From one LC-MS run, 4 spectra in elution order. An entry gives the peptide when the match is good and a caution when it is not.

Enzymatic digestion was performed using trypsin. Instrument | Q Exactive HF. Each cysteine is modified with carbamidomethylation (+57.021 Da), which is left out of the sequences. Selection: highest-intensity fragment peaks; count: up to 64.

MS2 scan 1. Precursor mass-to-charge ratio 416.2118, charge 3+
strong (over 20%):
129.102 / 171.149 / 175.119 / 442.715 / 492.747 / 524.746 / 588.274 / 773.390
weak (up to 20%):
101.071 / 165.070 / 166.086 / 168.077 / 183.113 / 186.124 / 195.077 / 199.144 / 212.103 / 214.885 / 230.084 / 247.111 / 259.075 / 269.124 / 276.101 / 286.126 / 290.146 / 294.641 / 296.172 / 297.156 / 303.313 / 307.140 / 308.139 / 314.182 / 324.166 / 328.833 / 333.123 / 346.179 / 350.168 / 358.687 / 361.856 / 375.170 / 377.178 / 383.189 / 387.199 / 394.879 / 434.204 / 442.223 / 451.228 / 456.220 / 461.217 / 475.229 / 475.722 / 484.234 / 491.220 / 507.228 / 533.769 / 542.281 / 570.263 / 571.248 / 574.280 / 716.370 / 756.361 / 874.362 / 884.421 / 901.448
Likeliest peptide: VVM[Oxidation]QGKPNSN[Deamidated]R
Est. probability: 99%
Alternative assignments: -
PTMs: oxidation on M3 and deamidation on N10
Formula: C50H87N17O18S
Precursor error: -0.0 ppm
Share of listed intensity explained: 78%
Backbone bonds with an ion: 10 of 10
Source protein: Hemicentin-1 (HMCN1, A0A2B4SKM3)
Taxon: Stylophora pistillata
Order taken from the database: none
Marked peaks: 101.071 is immonium Q; 171.149 is a2; 175.119 is y1; 186.124 is int. GK; 199.144 is b2; 212.103 is int. PN; 247.111 is int. VM[Oxidation]; 276.101 is int. M[Oxidation]Q; 286.126 is y5-17^2+; 290.146 is y2; 294.641 is y5^2+; 314.182 is int. QGK; 333.123 is int. M[Oxidation]QG; 346.179 is b3; 350.168 is y9^3+; 358.687 is y6^2+; 375.170 is int. VM[Oxidation]Q; 377.178 is y3; 383.189 is y10^3+; 387.199 is y7^2+; 394.879 is precursor-64^3+; 442.223 is y8-18^2+; 442.715 is y8-17^2+; 451.228 is y8^2+; 461.217 is int. M[Oxidation]QGK; 491.220 is y4; 492.747 is y9-64^2+; 524.746 is y9^2+; 542.281 is y10-64^2+; 570.263 is y5-18; 571.248 is y5-17; 574.280 is y10^2+; 588.274 is y5; 716.370 is y6; 756.361 is y7-17; 773.390 is y7; 884.421 is y8-17; 901.448 is y8

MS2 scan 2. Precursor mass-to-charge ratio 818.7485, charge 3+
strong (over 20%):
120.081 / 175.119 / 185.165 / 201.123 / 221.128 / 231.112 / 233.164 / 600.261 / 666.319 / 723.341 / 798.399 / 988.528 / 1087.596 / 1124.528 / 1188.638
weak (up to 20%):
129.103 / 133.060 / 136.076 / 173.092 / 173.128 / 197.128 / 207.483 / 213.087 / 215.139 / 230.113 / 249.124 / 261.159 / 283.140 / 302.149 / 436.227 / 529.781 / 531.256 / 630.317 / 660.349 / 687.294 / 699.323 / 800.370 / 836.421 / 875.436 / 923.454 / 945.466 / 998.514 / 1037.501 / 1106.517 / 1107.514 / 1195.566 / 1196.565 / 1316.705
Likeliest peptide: ISPN[Deamidated]SSNVVVFLASNSLGTEFNR at M+1
Est. probability: 45%
Alternative assignments: ISPNSSN[Deamidated]VVVFLASNSLGTEFNR at M+1 (45%)
Source protein: Protocadherin Fat 4 (FAT4, A0A2B4T2G2)
Taxon: Stylophora pistillata
Marked peaks, taking the likeliest candidate: 120.081 is immonium F; 173.128 is a2; 175.119 is y1; 201.123 is b2; 213.087 is int. PN[Deamidated]; 233.164 is int. FL-28; 261.159 is int. FL; 283.140 is y4^2+; 436.227 is y3; 600.261 is int. PN[Deamidated]SSNV; 666.319 is y5; 723.341 is y6; 800.370 is b8; 836.421 is y7; 923.454 is y8; 998.514 is b10; 1037.501 is y9; 1106.517 is y10-18; 1107.514 is y10-17; 1124.528 is y10; 1195.566 is y11; 1196.565 is y11 13C

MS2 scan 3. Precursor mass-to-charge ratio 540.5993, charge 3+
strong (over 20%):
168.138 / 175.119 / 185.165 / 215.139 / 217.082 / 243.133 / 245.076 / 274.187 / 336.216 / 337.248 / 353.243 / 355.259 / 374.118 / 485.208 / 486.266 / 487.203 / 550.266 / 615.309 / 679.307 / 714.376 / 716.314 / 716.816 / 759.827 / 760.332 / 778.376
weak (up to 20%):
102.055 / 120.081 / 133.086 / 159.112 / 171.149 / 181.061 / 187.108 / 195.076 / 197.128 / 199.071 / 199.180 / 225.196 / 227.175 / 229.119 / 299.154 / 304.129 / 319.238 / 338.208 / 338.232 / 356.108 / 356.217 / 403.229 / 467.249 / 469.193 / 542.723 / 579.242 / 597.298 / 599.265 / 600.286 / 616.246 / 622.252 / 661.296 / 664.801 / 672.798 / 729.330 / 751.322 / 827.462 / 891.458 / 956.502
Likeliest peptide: DEELLELVEM[Oxidation]EVR
Est. probability: 99%
Alternative assignments: -
PTMs: oxidation on M10
Formula: C68H114N16O27S
Precursor error: +0.0 ppm
Share of listed intensity explained: 39%
Backbone bonds with an ion: 11 of 12
Order taken from the database: D1-E2
Marked peaks: 102.055 is immonium E; 175.119 is y1; 217.082 is a2; 245.076 is b2; 274.187 is y2; 338.208 is int. ELL-18; 356.108 is b3-18; 356.217 is int. ELL; 374.118 is b3; 403.229 is y3; 469.193 is b4-18; 486.266 is y4-64; 487.203 is b4; 550.266 is y4; 600.286 is b5; 615.309 is y5-64; 661.296 is y5-18; 679.307 is y5; 714.376 is y6-64; 729.330 is b6; 778.376 is y6; 827.462 is y7-64; 891.458 is y7; 956.502 is y8-64

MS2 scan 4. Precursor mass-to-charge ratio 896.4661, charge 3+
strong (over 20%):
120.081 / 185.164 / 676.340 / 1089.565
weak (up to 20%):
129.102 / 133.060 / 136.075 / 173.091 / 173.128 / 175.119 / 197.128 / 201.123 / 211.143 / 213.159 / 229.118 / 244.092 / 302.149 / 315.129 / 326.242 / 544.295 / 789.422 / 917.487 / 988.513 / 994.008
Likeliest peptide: ATNN[Deamidated]GVTGLINPFGQITAQIPQFER
Est. probability: 65%
Alternative assignments: ATN[Deamidated]NGVTGLINPFGQITAQIPQFER (10%); ATNNGVTGLIN[Deamidated]PFGQITAQIPQFER (10%)
Marked peaks, taking the likeliest candidate: 120.081 is immonium F; 173.091 is b2; 173.128 is int. VT-28; 175.119 is y1; 201.123 is int. VT; 211.143 is int. IP; 302.149 is int. PFG; 676.340 is y5; 789.422 is y6; 917.487 is y7; 988.513 is y8; 1089.565 is y9